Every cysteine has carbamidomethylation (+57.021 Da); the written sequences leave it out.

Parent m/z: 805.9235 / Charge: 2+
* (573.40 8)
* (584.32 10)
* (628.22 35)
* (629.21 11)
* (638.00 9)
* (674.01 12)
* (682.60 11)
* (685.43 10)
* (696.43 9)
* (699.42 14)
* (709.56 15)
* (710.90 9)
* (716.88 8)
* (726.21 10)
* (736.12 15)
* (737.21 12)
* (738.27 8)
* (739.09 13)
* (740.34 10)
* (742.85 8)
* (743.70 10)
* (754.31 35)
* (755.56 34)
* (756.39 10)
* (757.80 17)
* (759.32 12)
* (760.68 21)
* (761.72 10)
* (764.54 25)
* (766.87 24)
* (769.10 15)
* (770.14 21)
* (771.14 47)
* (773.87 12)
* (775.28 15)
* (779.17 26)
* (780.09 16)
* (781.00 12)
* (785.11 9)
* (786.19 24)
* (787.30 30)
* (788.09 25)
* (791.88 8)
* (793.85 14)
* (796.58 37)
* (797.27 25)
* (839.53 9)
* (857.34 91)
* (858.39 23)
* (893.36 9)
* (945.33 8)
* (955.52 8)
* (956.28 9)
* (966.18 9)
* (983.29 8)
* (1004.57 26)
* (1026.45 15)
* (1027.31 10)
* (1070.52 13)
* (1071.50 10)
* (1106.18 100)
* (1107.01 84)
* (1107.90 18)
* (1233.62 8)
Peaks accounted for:
m/z 628.22: y6
m/z 699.42: y7 +A
m/z 857.34: y9 +GT
m/z 956.28: y10 +V
m/z 1070.52: y11 +N
m/z 674.01: y13 2+ +LY
m/z 754.31: b6
m/z 983.29: b9 +GTA
m/z 736.12: b6-H2O
m/z 726.21: a6
m/z 796.58: precursor-H2O 2+
m/z 629.21: y6 M+1
m/z 858.39: y9 M+1
m/z 1071.50: y11 M+1
Ranking: {"YTLYNVGTAPAVDVK": "99%"}
PTMs: none
Formula: C74H115N17O23
Explained intensity: 26%
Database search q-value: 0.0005
Precursor neutral mass: 1609.832 Da
Residues whose order the peaks leave open: Y1-T2, L3-Y4, G7-T8, P10-K15

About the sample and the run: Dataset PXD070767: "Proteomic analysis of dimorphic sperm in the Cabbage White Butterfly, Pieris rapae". Biological source: Pieris rapae rapae. Enzyme: trypsin. The spectra come from Orbitrap Fusion Lumos, and fragmentation was by CID. Fragment tolerance: 0.5 m/z.